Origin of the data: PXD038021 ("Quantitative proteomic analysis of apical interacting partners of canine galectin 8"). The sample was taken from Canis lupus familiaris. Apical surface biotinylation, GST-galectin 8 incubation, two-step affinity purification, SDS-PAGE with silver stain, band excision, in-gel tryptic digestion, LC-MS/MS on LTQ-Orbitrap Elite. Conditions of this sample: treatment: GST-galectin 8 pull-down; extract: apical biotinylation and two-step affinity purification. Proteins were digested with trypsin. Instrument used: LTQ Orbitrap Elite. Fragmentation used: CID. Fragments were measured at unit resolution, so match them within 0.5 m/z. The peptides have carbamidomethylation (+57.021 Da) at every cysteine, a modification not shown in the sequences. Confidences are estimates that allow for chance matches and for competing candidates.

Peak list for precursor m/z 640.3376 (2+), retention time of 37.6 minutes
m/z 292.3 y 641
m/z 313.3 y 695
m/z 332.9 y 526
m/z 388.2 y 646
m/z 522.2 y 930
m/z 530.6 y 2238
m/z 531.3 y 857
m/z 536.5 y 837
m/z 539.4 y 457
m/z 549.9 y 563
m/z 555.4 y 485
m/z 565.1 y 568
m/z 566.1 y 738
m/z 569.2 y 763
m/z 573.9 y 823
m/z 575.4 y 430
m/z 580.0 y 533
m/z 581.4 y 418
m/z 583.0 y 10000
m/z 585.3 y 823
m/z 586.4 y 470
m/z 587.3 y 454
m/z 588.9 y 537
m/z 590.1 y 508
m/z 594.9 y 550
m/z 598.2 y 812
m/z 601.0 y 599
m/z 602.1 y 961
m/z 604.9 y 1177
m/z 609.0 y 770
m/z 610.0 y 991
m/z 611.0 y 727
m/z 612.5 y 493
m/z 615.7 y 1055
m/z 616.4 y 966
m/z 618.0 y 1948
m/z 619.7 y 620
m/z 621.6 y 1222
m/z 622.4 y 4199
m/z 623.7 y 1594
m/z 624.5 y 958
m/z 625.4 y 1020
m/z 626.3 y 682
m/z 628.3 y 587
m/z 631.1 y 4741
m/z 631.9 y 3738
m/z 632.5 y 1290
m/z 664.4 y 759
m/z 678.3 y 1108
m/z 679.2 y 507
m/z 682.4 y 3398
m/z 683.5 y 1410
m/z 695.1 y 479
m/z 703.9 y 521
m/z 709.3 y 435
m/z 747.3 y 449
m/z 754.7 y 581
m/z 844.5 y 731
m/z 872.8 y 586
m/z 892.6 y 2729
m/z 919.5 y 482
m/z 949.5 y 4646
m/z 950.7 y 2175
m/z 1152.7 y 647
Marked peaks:
y(4): 585.3
y(5) +P: 682.4
y(7) +PL: 892.6
y(8) +G: 949.5
y(9)++ +Q: 539.4
y(10)++ +S: 583.0
b(4): 388.2
b(6) +PL: 598.2
y(5)-H2O: 664.4
y(10)-H2O++: 573.9
b(3)-H2O: 313.3
b(6)-NH3: 581.4
b(7)-NH3: 678.3
p-H2O++: 631.1
b(7)-NH3 iso1: 679.2
y(5) iso1: 683.5
y(8) iso1: 950.7
Possible identities:
  DSQGPLPFYKK, confident
Mods: none
Formula: C60H90N14O17
Calculated monoisotopic mass: 1278.6608 Da
Error: -0.1 ppm
Share of listed intensity explained: 46%
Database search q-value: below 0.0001